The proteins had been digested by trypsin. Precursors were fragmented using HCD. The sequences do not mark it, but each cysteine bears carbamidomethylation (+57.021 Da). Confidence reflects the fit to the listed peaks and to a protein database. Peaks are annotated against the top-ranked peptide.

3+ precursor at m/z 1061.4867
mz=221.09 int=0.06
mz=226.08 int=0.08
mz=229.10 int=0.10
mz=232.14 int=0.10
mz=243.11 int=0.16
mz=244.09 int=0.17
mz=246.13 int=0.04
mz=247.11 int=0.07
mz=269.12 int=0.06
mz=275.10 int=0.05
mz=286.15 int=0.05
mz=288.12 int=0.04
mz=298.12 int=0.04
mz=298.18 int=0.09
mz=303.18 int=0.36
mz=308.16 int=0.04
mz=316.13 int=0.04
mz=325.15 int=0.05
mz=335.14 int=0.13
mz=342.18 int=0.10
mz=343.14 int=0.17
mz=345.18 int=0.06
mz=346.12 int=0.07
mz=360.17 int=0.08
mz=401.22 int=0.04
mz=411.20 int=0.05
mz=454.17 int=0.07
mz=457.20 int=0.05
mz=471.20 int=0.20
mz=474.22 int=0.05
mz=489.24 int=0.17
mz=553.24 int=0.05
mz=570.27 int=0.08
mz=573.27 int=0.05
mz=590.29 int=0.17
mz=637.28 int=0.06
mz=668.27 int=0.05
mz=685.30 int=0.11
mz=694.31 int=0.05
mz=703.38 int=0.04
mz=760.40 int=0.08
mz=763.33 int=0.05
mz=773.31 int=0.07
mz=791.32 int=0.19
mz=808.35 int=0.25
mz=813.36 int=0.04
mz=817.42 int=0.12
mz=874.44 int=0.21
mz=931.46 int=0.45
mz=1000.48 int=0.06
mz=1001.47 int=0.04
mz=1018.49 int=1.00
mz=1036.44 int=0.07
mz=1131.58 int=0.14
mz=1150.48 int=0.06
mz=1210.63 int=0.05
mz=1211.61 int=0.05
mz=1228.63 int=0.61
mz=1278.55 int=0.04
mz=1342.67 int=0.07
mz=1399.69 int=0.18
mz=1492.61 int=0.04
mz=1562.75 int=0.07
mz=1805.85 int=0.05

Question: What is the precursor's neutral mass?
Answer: M = (m/z − 1.00728) × 3 = 3181.438 Da.

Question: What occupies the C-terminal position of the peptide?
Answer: Arginine (R)

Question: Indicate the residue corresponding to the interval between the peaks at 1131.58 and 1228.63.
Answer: Subtraction gives 97.05, which matches the residue mass of proline (P) (97.05).

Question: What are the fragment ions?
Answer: 232.14 -> y2 +GR; 303.18 -> y3 +A; 489.24 -> y5 +GE; 590.29 -> y6 +T; 703.38 -> y7 +L; 760.40 -> y8 +G; 817.42 -> y9 +G; 874.44 -> y10 +G; 931.46 -> y11 +G; 1018.49 -> y12 +S; 1131.58 -> y13 +I; 1228.63 -> y14 +P; 1342.67 -> y15 +N; 1399.69 -> y16 +G; 1562.75 -> y17 +Y; 1805.85 -> y19 +DQ; 345.18 -> b3 +KTD; 474.22 -> b4 +E; 637.28 -> b5 +Y; 694.31 -> b6 +G; 808.35 -> b7 +N; 1036.44 -> b9 +PM; 1150.48 -> b10 +N; 1278.55 -> b11 +Q; 286.15 -> y3-17; 573.27 -> y6-17; 1000.48 -> y12-18; 1001.47 -> y12-17; 1210.63 -> y14-18; 1211.61 -> y14-17; 229.10 -> b4-17^2; 791.32 -> b7-17; 221.09 -> internal YG; 243.11 -> internal NQ; 244.09 -> internal DQ; 269.12 -> internal GNP; 288.12 -> internal TGE; 298.18 -> internal PIS; 335.14 -> internal YGN; 342.18 -> internal NQV; 346.12 -> internal TDE; 457.20 -> internal NQVD; 471.20 -> internal PMNQ; 570.27 -> internal PMNQV; 685.30 -> internal PMNQVD

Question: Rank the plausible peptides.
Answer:
1. KTDEYGNPMNQVDQYGNPISGGGGLTGEAGR [99%]

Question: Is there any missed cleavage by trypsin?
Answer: Yes, 1; the enzyme did not cut after K1.

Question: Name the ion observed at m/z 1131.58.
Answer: The m/z 1131.58 peak is y13, meaning the last 13 residues (ISGGGGLTGEAGR), charge 1+.

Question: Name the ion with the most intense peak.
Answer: The signal at m/z 1018.49 corresponds to y12, namely the last 12 residues (SGGGGLTGEAGR), charge 1+.